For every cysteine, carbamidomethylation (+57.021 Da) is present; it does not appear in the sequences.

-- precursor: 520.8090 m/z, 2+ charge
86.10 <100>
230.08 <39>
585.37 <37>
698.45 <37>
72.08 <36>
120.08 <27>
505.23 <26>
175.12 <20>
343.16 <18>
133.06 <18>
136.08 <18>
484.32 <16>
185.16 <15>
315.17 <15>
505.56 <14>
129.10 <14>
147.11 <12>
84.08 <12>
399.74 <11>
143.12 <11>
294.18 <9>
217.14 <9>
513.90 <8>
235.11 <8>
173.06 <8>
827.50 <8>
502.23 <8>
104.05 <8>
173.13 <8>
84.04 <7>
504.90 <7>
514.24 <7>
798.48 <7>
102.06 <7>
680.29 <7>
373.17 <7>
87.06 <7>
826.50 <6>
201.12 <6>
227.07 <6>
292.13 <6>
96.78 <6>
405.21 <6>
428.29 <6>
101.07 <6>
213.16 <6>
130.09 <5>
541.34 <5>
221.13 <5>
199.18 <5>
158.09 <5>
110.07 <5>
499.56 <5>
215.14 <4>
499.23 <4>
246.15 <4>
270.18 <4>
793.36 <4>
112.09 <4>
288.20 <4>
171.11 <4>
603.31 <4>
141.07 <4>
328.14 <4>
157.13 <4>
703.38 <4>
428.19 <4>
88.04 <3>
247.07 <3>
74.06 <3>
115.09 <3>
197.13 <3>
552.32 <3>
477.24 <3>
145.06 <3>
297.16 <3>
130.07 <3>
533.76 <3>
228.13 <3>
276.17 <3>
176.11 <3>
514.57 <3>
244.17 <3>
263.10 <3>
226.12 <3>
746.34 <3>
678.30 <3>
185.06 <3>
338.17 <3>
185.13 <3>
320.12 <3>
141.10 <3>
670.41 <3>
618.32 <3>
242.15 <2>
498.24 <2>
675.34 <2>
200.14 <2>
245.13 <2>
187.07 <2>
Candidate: DGGLITPVLR - secure, 99%
Calculated mass: 1039.6026 Da
Explained intensity: 41%
Backbone bonds with an ion: 7 of 9
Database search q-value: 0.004
Peak annotations:
y1 175.12
y2 288.20
y4 484.32
y5 585.37
y6 698.45
b2 173.06
b3 230.08
b4 343.16
y1-NH3 158.09
a1 88.04
a2 145.06
a4 315.17
GGL internal 228.13
imm(V) 72.08
imm(T) 74.06
imm(L/I) 86.10
imm(R-NH3) 112.09

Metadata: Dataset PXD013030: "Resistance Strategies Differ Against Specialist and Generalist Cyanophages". Experimental condition: organism: Synechococcus; treatment: cyanophage infection. Proteolysis was carried out with trypsin. Spectra were acquired by HCD fragmentation; the instrument was Q Exactive.